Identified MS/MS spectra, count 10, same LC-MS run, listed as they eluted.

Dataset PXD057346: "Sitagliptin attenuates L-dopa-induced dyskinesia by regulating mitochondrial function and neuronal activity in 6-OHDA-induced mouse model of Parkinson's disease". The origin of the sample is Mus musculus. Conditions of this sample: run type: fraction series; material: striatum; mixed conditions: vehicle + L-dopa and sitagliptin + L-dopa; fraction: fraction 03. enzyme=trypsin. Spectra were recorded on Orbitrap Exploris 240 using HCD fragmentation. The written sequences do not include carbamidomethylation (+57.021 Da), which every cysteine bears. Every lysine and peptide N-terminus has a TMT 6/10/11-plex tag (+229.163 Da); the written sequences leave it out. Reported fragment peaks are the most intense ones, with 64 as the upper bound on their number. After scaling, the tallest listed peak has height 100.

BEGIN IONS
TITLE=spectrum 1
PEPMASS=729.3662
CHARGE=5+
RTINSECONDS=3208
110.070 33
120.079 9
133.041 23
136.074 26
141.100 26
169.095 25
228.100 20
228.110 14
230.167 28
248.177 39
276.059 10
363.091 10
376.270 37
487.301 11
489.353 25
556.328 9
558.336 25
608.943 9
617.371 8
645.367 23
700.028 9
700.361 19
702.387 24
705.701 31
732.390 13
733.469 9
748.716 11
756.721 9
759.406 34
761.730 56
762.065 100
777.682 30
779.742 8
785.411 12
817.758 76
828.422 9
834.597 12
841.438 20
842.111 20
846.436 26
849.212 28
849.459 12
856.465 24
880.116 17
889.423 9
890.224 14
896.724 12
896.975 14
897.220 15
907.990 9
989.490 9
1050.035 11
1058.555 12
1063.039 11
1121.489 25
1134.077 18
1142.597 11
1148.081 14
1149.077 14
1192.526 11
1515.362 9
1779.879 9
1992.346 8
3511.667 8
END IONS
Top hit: VASASGGSCDAPAPAPFNHRPGRPYCPFIK
Confidence in the match: 0.90
Alternative assignments: nothing close
Theoretical neutral mass: 3641.8390 Da
Share of listed intensity explained: 61%
Residues the ladder does not order: V1-S3, C9-D10, P14-A15, P16-R20, P21-C26, P27-F28
Identified fragments:
m/z 110.070: imm(H)
m/z 120.079: imm(F)
m/z 133.041: imm(C(cam))
m/z 136.074: imm(Y)
m/z 141.100: AP-CO internal
m/z 169.095: AP internal
m/z 230.167: whole tag
m/z 276.059: CD internal
m/z 363.091: SCD internal
m/z 376.270: y1
m/z 487.301: b3
m/z 489.353: y2
m/z 558.336: b4
m/z 617.371: a5
m/z 645.367: b5
m/z 702.387: b6
m/z 705.701: y15+++
m/z 732.390: y10++
m/z 733.469: y4
m/z 759.406: b7
m/z 761.730: y17+++
m/z 762.065: y17+++ isotope
m/z 785.411: y18+++
m/z 817.758: y19+++
m/z 828.422: b8-H2O
m/z 841.438: y20+++
m/z 846.436: b8
m/z 1121.489: b10
m/z 1192.526: b11

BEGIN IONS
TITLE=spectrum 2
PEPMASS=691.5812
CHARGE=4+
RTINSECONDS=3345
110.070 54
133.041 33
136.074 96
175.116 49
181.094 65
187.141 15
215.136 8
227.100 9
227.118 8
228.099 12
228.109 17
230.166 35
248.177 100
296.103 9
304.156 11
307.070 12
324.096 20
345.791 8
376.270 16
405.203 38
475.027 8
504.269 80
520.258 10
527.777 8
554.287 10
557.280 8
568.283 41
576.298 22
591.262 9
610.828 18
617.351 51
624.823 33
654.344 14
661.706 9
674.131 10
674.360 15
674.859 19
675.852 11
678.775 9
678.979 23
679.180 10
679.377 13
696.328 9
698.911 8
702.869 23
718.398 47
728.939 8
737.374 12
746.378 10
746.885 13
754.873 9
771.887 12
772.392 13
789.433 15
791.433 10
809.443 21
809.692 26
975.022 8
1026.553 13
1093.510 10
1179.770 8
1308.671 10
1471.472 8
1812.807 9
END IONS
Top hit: YCPPCHVSVELVGSCATLVTER
Confidence in the match: 0.90
Alternative assignments: nothing close
Theoretical neutral mass: 2762.3393 Da
Share of listed intensity explained: 39%
Residues the ladder does not order: Y1-V12, G13-C15
Identified fragments:
m/z 110.070: imm(H)
m/z 133.041: imm(C(cam))
m/z 136.074: imm(Y)
m/z 175.116: y1
m/z 230.166: whole tag
m/z 304.156: y2
m/z 405.203: y3
m/z 504.269: y4
m/z 591.262: PPCHV internal
m/z 617.351: y5
m/z 718.398: y6
m/z 789.433: y7
m/z 1093.510: y10

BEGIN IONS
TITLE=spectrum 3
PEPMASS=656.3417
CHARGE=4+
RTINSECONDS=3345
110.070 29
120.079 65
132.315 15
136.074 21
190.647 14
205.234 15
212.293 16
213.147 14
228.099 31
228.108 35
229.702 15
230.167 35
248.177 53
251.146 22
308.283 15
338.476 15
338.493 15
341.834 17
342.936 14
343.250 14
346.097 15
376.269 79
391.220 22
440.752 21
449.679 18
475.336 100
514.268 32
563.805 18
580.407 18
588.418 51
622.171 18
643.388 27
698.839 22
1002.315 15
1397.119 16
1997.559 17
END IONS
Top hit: LHDSVVM(+15.99)VTQESDNSFLVK
Confidence in the match: 0.90
Alternative assignments: nothing close
Theoretical neutral mass: 2621.3776 Da
Share of listed intensity explained: 49%
Residues the ladder does not order: H2-V5, T9-F16
Identified fragments:
m/z 110.070: imm(H)
m/z 120.079: imm(F)
m/z 230.167: whole tag
m/z 343.250: b1
m/z 376.269: y1
m/z 391.220: b5++
m/z 440.752: b6++
m/z 475.336: y2
m/z 514.268: b7++
m/z 563.805: b8++
m/z 588.418: y3

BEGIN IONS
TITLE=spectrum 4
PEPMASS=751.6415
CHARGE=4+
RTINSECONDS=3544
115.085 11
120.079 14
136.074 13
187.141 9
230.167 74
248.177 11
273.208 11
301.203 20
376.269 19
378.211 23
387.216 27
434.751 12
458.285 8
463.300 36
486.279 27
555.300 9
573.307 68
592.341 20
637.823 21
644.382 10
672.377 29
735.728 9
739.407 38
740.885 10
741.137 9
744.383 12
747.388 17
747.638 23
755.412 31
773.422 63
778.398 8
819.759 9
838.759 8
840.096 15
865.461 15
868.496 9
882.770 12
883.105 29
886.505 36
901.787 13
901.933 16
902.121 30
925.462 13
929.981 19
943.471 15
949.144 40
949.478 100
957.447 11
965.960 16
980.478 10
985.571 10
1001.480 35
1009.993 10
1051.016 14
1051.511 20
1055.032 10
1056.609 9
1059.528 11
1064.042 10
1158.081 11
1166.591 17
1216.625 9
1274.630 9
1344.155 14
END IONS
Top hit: AGQSVTIVAQYRPEEYSRFESK
Confidence in the match: 0.99
Alternative assignments: nothing close
Theoretical neutral mass: 3002.5867 Da
Share of listed intensity explained: 68%
Residues the ladder does not order: G2-Q3, S4-V5, Q10-E14, Y16-S17
Identified fragments:
m/z 120.079: imm(F)
m/z 136.074: imm(Y)
m/z 230.167: whole tag
m/z 273.208: a1
m/z 301.203: b1
m/z 376.269: y1
m/z 458.285: a3
m/z 463.300: y2
m/z 486.279: b3
m/z 555.300: b4-H2O
m/z 573.307: y7++
m/z 592.341: y3
m/z 637.823: y8++
m/z 644.382: a5
m/z 672.377: b5
m/z 739.407: y4
m/z 744.383: y16+++
m/z 747.388: precursor-NH3++++
m/z 747.638: precursor-NH3++++ isotope
m/z 755.412: b6-H2O
m/z 773.422: b6
m/z 840.096: y19+++
m/z 865.461: b14++
m/z 868.496: b7-H2O
m/z 886.505: b7
m/z 901.787: y21+++
m/z 901.933: y12-NH3++
m/z 902.121: y21+++ isotope
m/z 929.981: b15++
m/z 965.960: y13-NH3++
m/z 985.571: b8
m/z 1001.480: y14-NH3++
m/z 1009.993: y14++
m/z 1051.016: y15-NH3++
m/z 1051.511: y15-NH3++ isotope
m/z 1055.032: b17++
m/z 1056.609: b9
m/z 1059.528: y15++
m/z 1158.081: y17-NH3++
m/z 1166.591: y17++
m/z 1274.630: y8

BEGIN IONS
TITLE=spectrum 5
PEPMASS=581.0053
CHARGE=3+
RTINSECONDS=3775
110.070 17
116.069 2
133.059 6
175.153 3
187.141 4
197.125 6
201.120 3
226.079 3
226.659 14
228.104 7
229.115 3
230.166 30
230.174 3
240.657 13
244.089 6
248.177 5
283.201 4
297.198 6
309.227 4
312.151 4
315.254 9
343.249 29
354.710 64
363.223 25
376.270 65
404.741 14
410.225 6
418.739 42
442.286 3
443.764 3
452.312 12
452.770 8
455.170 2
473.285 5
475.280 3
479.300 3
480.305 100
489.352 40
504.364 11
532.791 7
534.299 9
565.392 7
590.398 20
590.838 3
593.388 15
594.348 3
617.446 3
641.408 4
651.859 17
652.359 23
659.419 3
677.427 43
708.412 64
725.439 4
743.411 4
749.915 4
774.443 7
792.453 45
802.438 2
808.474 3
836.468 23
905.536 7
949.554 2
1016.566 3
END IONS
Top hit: LHIDQIDSTLK
Confidence in the match: 0.99
Alternative assignments: nothing close
Theoretical neutral mass: 1740.0187 Da
Share of listed intensity explained: 77%
Residues the ladder does not order: none
Identified fragments:
m/z 110.070: imm(H)
m/z 201.120: ID-CO internal
m/z 229.115: ID internal
m/z 230.166: whole tag
m/z 240.657: b2++
m/z 244.089: DQ internal
m/z 297.198: b3++
m/z 315.254: a1
m/z 343.249: b1
m/z 354.710: b4++
m/z 376.270: y1
m/z 410.225: b5-NH3++
m/z 418.739: b5++
m/z 452.312: a2
m/z 475.280: b6++
m/z 480.305: b2
m/z 489.352: y2
m/z 532.791: b7++
m/z 565.392: a3
m/z 590.398: y3
m/z 593.388: b3
m/z 659.419: y4-H2O
m/z 677.427: y4
m/z 708.412: b4
m/z 774.443: y5-H2O
m/z 792.453: y5
m/z 808.474: a5
m/z 836.468: b5
m/z 905.536: y6
m/z 949.554: b6
m/z 1016.566: y7-NH3

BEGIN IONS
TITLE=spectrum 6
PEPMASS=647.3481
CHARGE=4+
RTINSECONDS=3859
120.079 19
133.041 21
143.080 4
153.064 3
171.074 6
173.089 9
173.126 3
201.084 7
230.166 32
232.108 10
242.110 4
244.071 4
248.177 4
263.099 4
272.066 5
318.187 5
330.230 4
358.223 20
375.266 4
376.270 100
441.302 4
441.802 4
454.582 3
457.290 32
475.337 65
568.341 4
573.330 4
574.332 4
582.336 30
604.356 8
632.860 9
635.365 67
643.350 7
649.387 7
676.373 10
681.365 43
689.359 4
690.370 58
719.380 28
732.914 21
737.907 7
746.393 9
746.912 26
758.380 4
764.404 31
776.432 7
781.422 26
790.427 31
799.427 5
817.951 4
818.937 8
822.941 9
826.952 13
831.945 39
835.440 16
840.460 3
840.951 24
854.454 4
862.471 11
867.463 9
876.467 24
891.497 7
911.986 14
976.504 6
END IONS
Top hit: QVFDSKESLSTAAECVK
Confidence in the match: 0.99
Alternative assignments: nothing close
Theoretical neutral mass: 2585.3979 Da
Share of listed intensity explained: 81%
Residues the ladder does not order: S5-K6, E7-S8
Identified fragments:
m/z 120.079: imm(F)
m/z 133.041: imm(C(cam))
m/z 143.080: AA internal
m/z 173.089: TA internal
m/z 201.084: AE internal
m/z 230.166: whole tag
m/z 263.099: FD internal
m/z 318.187: y3++
m/z 330.230: a1
m/z 358.223: b1
m/z 376.270: y1
m/z 457.290: b2
m/z 475.337: y2
m/z 573.330: b6-H2O++
m/z 574.332: SKE internal
m/z 582.336: b6++
m/z 604.356: b3
m/z 635.365: y3
m/z 681.365: b8-H2O++
m/z 689.359: DSKE internal
m/z 690.370: b8++
m/z 719.380: b4
m/z 737.907: b9-H2O++
m/z 746.393: y4-H2O
m/z 746.912: b9++
m/z 764.404: y4
m/z 781.422: b10-H2O++
m/z 790.427: b10++
m/z 831.945: b11-H2O++
m/z 835.440: y5
m/z 840.951: b11++
m/z 867.463: b12-H2O++
m/z 876.467: b12++
m/z 911.986: b13++
m/z 976.504: b14++

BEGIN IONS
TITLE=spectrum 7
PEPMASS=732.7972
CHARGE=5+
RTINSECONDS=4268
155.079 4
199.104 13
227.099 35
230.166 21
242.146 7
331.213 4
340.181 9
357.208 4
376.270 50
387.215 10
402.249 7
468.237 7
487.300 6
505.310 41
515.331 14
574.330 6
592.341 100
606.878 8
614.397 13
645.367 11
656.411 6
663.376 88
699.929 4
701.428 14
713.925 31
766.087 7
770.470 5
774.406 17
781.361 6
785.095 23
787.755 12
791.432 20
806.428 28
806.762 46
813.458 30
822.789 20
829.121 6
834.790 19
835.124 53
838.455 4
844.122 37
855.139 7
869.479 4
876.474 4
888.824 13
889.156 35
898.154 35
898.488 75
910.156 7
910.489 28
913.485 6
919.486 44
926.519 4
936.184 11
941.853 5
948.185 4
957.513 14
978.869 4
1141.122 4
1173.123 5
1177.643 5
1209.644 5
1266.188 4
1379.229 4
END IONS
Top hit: TALVSPGKVDLM(+15.99)TSERAEGIPELQASEK
Confidence in the match: 0.99
Alternative assignments: nothing close
Theoretical neutral mass: 3659.0060 Da
Share of listed intensity explained: 60%
Residues the ladder does not order: P6-K8, M12-G19
Identified fragments:
m/z 155.079: PG internal
m/z 199.104: PE-CO internal
m/z 227.099: PE internal
m/z 230.166: whole tag
m/z 242.146: LQ internal
m/z 331.213: b1
m/z 340.181: IPE internal
m/z 376.270: y1
m/z 387.215: y5-H2O++
m/z 402.249: b2
m/z 468.237: PELQ internal
m/z 487.300: y2-H2O
m/z 505.310: y2
m/z 515.331: b3
m/z 574.330: y3-H2O
m/z 592.341: y3
m/z 606.878: b8++
m/z 614.397: b4
m/z 645.367: y4-H2O
m/z 656.411: b9++
m/z 663.376: y4
m/z 701.428: b5
m/z 713.925: b10++
m/z 770.470: b11++
m/z 774.406: y5-NH3
m/z 791.432: y5
m/z 806.428: b19+++
m/z 806.762: b19+++ isotope
m/z 844.122: b20+++
m/z 876.474: b21+++
m/z 919.486: b22+++

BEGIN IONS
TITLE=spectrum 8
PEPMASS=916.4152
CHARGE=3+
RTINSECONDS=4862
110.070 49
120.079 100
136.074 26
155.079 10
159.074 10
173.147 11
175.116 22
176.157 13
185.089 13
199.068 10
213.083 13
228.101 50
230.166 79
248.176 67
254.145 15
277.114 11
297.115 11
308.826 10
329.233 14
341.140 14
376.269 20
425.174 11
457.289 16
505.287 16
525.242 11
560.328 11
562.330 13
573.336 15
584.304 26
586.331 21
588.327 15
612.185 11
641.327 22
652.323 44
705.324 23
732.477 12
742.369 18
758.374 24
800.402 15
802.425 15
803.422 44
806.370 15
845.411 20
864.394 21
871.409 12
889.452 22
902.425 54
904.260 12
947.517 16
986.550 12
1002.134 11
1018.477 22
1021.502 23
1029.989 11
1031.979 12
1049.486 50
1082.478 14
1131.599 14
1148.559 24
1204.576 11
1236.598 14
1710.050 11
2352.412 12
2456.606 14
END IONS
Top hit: VGAEGDSGFVSSEDVFETGPAM(+15.99)ASR
Confidence in the match: 0.90
Alternative assignments: nothing close
Theoretical neutral mass: 2746.2595 Da
Share of listed intensity explained: 43%
Residues the ladder does not order: G2-A3, G5-D6, S11-V15, F16-E17, G19-S24
Identified fragments:
m/z 120.079: imm(F)
m/z 175.116: y1
m/z 230.166: whole tag
m/z 329.233: b1
m/z 457.289: b3
m/z 584.304: y6-CH4SO
m/z 586.331: b4
m/z 641.327: y7-CH4SO
m/z 705.324: y7
m/z 742.369: y8-CH4SO
m/z 758.374: b6
m/z 806.370: y8
m/z 845.411: b7
m/z 871.409: y9-CH4SO
m/z 902.425: b8
m/z 1018.477: y10-CH4SO
m/z 1021.502: a9
m/z 1049.486: b9
m/z 1082.478: y10
m/z 1148.559: b10

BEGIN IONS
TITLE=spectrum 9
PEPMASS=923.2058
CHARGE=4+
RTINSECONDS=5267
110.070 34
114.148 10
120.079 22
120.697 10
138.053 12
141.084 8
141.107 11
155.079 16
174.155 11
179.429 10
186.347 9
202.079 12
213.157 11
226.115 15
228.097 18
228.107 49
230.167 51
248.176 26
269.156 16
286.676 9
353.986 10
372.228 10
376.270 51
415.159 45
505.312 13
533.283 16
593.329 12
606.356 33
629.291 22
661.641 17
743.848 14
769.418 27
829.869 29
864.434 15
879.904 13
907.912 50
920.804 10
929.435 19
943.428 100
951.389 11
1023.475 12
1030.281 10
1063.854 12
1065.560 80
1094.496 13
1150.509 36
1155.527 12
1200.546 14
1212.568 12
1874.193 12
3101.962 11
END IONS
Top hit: DCFIVYQGHHGDVGAPMADVILPGAAYTEK
Confidence in the match: 0.90
Alternative assignments: nothing close
Theoretical neutral mass: 3688.8424 Da
Share of listed intensity explained: 65%
Residues the ladder does not order: D1-V5, Y6-G8, G11-D12, V13-G14, M17-D19, V20-L22, P23-A26
Identified fragments:
m/z 110.070: imm(H)
m/z 120.079: imm(F)
m/z 155.079: PG internal
m/z 213.157: IV internal
m/z 226.115: GAP internal
m/z 230.167: whole tag
m/z 376.270: y1
m/z 415.159: PMAD internal
m/z 505.312: y2
m/z 533.283: y8++
m/z 606.356: y3
m/z 629.291: b15+++
m/z 661.641: b16+++
m/z 743.848: b10++
m/z 769.418: y4
m/z 829.869: b12++
m/z 864.434: b5
m/z 907.912: b14++
m/z 943.428: b15++
m/z 1065.560: y8
m/z 1150.509: b19++
m/z 1212.568: b8

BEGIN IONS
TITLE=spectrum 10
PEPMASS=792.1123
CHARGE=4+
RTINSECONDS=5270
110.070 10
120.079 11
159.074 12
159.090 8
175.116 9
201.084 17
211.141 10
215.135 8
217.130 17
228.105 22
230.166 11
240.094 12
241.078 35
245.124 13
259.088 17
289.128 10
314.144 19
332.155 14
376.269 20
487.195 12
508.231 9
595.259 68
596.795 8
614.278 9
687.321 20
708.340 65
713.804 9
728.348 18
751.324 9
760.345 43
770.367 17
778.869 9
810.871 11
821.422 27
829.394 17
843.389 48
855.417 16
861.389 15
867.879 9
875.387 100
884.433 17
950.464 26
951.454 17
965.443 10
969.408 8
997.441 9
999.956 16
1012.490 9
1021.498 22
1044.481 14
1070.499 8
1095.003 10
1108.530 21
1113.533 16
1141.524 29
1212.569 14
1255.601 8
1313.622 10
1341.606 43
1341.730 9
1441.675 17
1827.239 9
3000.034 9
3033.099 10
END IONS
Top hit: M(+15.99)VCDVVSRM(+15.99)EDTEPFSAELLSAMMR
Confidence in the match: 0.90
Alternative assignments: nothing close
Theoretical neutral mass: 3164.4523 Da
Share of listed intensity explained: 31%
Residues the ladder does not order: M1-D4, V5-R8, M9-P14, A22-M24
Identified fragments:
m/z 120.079: imm(F)
m/z 175.116: y1
m/z 230.166: whole tag
m/z 289.128: y2-NH3
m/z 314.144: PFS-H2O internal
m/z 332.155: PFS internal
m/z 508.231: y4
m/z 595.259: y5
m/z 596.795: b8++
m/z 687.321: b4-CH4SO
m/z 708.340: y6
m/z 751.324: b4
m/z 821.422: y7
m/z 950.464: y8
m/z 1021.498: y9
m/z 1108.530: y10
m/z 1255.601: y11